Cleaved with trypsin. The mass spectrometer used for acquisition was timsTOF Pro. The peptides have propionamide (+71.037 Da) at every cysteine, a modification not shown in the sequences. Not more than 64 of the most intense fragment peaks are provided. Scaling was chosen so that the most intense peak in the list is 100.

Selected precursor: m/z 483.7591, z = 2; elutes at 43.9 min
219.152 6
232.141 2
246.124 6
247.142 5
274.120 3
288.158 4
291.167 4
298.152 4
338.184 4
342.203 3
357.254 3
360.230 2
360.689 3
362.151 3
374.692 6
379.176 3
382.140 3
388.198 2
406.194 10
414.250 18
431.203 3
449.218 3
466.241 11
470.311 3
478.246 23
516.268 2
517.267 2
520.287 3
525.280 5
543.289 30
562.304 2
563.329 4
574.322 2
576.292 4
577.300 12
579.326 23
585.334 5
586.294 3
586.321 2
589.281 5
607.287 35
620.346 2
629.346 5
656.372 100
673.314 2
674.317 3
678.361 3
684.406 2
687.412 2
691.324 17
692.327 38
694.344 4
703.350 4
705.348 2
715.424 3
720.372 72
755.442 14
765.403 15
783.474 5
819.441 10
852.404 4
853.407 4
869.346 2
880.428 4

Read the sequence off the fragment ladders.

The precursor's neutral mass is 965.504 Da, given m/z 483.7591 and charge 2+.

The y-ion series, read from the C-terminus, with a start of 19.018 (water plus a proton):
y2 232.141: +213.123 = possibly G + R, or N + V (order not shown)
y3 379.176: +147.035 = M(+15.99)
y4 478.246: +99.070 = V
y5 607.287: +129.041 = E
y6 720.372: +113.085 = L/I
y7 819.441: +99.069 = V
Last y ion to MH+: 147.07 = F

b ions in order from the N-terminus, measured from a proton (1.007):
b2 247.142: +246.135 = possibly F + V (order not shown)
b3 360.230: +113.088 = L/I

That gives FVLEVM(ox)[213.123 Da]; these steps do not settle the rest. L stands for leucine or isoleucine, which have the same mass.

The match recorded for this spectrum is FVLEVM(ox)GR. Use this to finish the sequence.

GR weighs 213.123, for the gap of 213.123.
Peptide mass: 965.500 Da (calculated).

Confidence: 0.99
Annotated peaks: 219.152: a2, 232.141: y2, 247.142: b2, 342.203: int. VLE, 360.230: b3, 360.689: y6(2+), 362.151: y3-NH3, 379.176: y3, 414.250: y4-CH4SO, 478.246: y4, 543.289: y5-CH4SO, 589.281: y5-H2O, 607.287: y5, 656.372: y6-CH4SO, 703.350: y6-NH3, 720.372: y6, 755.442: y7-CH4SO, 819.441: y7